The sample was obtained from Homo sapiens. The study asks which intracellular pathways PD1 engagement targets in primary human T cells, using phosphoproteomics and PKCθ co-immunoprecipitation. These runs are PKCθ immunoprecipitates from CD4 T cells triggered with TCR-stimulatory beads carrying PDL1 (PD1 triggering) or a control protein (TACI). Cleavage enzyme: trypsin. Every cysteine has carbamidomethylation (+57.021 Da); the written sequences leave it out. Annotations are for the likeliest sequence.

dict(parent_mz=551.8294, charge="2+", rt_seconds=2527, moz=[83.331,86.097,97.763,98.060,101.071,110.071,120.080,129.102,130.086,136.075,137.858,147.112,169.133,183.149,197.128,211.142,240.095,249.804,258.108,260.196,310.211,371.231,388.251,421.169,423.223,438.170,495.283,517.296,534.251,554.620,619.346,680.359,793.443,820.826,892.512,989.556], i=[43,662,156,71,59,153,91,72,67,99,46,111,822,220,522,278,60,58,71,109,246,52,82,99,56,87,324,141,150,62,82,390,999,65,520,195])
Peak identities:
147.112	y1 +K
260.196	y2 +L
388.251	y3 +Q
517.296	y4 +E
680.359	y5 +Y
793.443	y6 +L
892.512	y7 +V
989.556	y8 +P
495.283	y8 2+
211.142	b2 +IP
310.211	b3 +V
129.102	y1-H2O
130.086	y1-NH3
371.231	y3-NH3
183.149	a2
169.133	internal PV-CO
197.128	internal PV
240.095	internal EQ-H2O
258.108	internal EQ
421.169	internal YEQ
534.251	internal LYEQ
86.097	Imm-L/I
101.071	Imm-Q
136.075	Imm-Y
Plausible peptides:
1. IPVLYEQLK | 99%
Mods: none
Formula: C53H87N11O14
Monoisotopic mass: 1101.6434 Da
Residues whose order the peaks leave open: none